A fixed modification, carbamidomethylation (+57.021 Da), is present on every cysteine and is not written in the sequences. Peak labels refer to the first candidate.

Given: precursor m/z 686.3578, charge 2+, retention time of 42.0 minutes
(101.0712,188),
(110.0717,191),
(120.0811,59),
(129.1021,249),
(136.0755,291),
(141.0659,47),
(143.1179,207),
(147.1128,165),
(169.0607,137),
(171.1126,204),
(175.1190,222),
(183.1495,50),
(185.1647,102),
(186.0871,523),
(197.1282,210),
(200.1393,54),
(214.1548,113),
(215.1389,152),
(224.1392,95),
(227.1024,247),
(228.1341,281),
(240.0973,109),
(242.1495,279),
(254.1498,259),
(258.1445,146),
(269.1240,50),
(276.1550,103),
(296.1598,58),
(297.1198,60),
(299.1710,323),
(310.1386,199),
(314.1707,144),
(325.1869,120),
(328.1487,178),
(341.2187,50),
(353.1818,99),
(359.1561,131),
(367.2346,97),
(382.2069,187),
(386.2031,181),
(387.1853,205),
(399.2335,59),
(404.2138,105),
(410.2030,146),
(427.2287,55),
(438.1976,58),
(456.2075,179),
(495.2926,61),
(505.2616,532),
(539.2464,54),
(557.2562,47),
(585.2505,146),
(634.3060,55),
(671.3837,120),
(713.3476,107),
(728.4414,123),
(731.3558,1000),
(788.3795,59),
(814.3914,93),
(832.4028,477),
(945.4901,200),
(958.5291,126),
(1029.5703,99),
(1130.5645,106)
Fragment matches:
147.1128 → y1
276.1550 → y2
404.2138 → y3
505.2616 → y4
634.3060 → y5
731.3558 → y6
832.4028 → y7
945.4901 → y8
1130.5645 → y10
242.1495 → b3
299.1710 → b4
427.2287 → b5
129.1021 → y1-H2O
258.1445 → y2-H2O
386.2031 → y3-H2O
387.1853 → y3-NH3
713.3476 → y6-H2O
814.3914 → y7-H2O
224.1392 → b3-H2O
410.2030 → b5-NH3
101.0712 → a2
214.1548 → a3
399.2335 → a5
143.1179 → internal GI-CO
171.1126 → internal GI
186.0871 → internal GQ
197.1282 → internal IT-H2O
215.1389 → internal IT
227.1024 → internal PE
228.1341 → internal GIG
310.1386 → internal TPE-H2O
328.1487 → internal TPE
359.1561 → internal ETQ
456.2075 → internal PETQ
585.2505 → internal PETQE
Best hit: AGIGQITPETQEK (0.99)
Modified residues: none; Chemical formula: C58H98N16O22; Monoisotopic mass: 1370.7042 Da; Precursor error: -2.3 ppm; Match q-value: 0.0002; Species: Saccharomyces cerevisiae; Observed mass: 1370.701 Da; Peptide ends: one end was not made by the enzyme

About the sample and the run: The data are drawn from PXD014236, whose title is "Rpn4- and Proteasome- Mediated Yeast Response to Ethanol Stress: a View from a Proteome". organism=Saccharomyces cerevisiae. The digest was prepared with trypsin. Acquisition was done on Q Exactive HF.